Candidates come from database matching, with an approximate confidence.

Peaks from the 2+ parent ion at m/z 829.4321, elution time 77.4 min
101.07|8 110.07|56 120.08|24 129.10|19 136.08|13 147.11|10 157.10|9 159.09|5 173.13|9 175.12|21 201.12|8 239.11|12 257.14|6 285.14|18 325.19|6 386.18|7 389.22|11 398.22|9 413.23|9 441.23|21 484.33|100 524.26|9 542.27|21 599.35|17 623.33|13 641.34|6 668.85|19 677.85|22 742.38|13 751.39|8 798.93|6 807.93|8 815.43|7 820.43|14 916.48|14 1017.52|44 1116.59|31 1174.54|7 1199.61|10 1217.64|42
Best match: (carb)-IFHTVTTTDDPVIR [firm]
Modifications: carbamylation on the N-terminus | Chemical formula: C73H116N20O24 | Monoisotopic mass: 1656.8471 Da | Error: +1.5 ppm | Intensity explained: 87% | Protein match: Eukaryotic translation initiation factor 3 subunit D (EIF3D, O15371) | Organism: Homo sapiens | Observed mass: 1656.850 Da | Order taken from the database: T8-D9, P11-I13
Interpreted peaks:
| m/z | ion |
|---|---|
| 175.12 | y1 +R |
| 484.33 | y4 +PVI |
| 599.35 | y5 +D |
| 815.43 | y7 +TD |
| 916.48 | y8 +T |
| 1017.52 | y9 +T |
| 1116.59 | y10 +V |
| 1217.64 | y11 +T |
| 677.85 | y12++ +H |
| 751.39 | y13++ +F |
| 157.10 | b1 +(carb)-I |
| 441.23 | b3 +FH |
| 542.27 | b4 +T |
| 641.34 | b5 +V |
| 742.38 | b6 +T |
| 1174.54 | b10 |
| 668.85 | y12-H2O++ |
| 524.26 | b4-H2O |
| 623.33 | b5-H2O |
| 129.10 | a1 |
| 413.23 | a3 |
| 820.43 | p-H2O++ |
| 173.13 | int TV-CO |
| 201.12 | int TV |
| 239.11 | int HT |
| 257.14 | int FH-CO |
| 285.14 | int FH |
| 386.18 | int FHT |
| 110.07 | imm H |
| 120.08 | imm F |

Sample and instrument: This sample is of Homo sapiens origin. The sample: material: bladder tissue; method: LC-MS/MS, Q Exactive HF. Peptides were generated by digestion with trypsin. Fragmentation was done with HCD.